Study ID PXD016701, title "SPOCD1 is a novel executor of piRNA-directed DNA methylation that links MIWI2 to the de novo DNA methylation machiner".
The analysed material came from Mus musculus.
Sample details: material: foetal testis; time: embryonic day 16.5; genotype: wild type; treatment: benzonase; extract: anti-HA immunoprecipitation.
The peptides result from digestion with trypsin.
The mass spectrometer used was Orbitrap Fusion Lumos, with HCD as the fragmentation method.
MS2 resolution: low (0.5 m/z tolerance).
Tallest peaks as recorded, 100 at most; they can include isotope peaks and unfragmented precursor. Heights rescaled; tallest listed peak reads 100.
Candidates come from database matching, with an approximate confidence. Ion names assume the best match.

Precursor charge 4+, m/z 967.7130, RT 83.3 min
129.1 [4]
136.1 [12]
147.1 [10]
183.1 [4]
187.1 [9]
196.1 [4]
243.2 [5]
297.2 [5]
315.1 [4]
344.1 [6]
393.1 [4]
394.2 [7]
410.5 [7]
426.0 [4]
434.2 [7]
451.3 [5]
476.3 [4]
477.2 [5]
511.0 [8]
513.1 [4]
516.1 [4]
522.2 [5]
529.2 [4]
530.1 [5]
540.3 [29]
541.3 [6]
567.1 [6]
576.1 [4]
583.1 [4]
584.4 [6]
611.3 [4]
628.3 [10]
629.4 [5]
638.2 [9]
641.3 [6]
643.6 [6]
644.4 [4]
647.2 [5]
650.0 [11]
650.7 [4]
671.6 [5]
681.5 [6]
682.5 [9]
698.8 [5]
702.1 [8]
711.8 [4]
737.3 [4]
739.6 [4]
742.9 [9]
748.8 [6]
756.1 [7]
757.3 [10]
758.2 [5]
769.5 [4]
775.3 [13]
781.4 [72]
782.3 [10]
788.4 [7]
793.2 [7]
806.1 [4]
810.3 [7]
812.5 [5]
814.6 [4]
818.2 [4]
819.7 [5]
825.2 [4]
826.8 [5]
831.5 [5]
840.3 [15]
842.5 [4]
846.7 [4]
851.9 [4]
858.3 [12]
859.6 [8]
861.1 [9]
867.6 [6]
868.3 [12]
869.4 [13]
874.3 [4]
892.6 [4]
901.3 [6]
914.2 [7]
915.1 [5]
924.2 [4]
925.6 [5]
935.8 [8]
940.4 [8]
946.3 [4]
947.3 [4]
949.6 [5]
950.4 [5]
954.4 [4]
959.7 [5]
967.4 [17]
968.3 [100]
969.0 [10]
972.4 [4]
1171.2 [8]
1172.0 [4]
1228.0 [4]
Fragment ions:
147.1  y1 +K
540.3  y5
831.5  y7 +YQ
1171.2  y20++
781.4  y20+++
529.2  b6
628.3  b7 +V
757.3  b8 +E
858.3  b9 +T
840.3  b9-H2O
954.4  b10-NH3
136.1  imm(Y)
541.3  y5 13C
629.4  b7 13C
758.2  b8 13C
Candidate sequences:
1. VGAN[Deamidated]GEVETLEQGELPPQEDSSWQKDPDYQPPAKK (0.80)
Neutral mass: 3866.823 Da